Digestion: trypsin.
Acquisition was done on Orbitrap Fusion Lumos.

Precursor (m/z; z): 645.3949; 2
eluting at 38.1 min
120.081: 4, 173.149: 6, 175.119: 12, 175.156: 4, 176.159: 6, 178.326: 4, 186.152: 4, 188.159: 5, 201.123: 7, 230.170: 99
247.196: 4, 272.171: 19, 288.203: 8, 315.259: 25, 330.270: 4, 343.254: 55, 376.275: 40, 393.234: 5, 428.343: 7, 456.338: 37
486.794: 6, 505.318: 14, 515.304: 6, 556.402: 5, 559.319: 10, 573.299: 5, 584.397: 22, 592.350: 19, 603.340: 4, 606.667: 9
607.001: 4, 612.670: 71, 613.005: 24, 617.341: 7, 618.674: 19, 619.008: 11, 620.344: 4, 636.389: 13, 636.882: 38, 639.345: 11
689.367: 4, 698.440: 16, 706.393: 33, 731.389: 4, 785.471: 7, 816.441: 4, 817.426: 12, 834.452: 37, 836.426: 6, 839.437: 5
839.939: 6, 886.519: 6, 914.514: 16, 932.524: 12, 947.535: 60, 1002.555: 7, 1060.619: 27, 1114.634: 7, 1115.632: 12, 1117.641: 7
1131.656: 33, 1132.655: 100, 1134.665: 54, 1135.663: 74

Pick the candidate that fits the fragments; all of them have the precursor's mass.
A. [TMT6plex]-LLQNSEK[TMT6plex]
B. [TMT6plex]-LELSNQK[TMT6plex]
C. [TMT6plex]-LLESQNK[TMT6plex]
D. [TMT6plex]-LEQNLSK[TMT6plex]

Answer A: [TMT6plex]-LLQNSEK[TMT6plex]. b and y ion matches: 12 for A, 4 for B, 6 for C and 4 for D.

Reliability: very high, 99%
Fragment annotation: intact tag = 230.170, a1 = 315.259, b1 = 343.254, y1 = 376.275, a2 = 428.343, b2 = 456.338, y2 = 505.318, a3 = 556.402, b3 = 584.397, y3 = 592.350, p-H2O^2 = 636.389, p-NH3^2 = 636.882, y4-NH3 = 689.367, b4 = 698.440, y4 = 706.393, b5 = 785.471, y5-H2O = 816.441, y5-NH3 = 817.426, y5 = 834.452, a6 = 886.519, b6 = 914.514, y6 = 947.535